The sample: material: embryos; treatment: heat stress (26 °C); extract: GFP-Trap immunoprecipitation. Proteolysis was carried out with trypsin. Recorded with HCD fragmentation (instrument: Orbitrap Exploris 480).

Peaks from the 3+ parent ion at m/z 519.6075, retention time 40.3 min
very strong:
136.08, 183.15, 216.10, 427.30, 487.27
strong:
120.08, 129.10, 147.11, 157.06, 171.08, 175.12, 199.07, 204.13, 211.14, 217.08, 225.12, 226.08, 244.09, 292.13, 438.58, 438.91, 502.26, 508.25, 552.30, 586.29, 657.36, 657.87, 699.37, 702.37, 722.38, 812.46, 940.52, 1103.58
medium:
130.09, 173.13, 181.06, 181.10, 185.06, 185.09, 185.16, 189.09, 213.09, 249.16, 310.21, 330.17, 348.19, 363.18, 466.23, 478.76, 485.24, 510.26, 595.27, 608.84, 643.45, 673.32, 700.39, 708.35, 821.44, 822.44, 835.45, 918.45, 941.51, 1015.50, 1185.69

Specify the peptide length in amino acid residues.
13 residues long.

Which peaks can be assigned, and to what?
y1 147.11
y3 348.19
y4 485.24
y5 586.29
y6 699.37
y7 812.46
y8 940.52
y9 1103.58
y9^2 552.30
y10^2 608.84
y11^2 657.36
y11^3 438.58
b2 244.09
y1-18 129.10
y1-17 130.09
b2-18 226.08
a2 216.10
int PIYQ 502.26
imm Y 136.08
y11^3 13C 438.91
y11^2 13C 657.87

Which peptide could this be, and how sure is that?
NEPIYQLITHSNK [99%]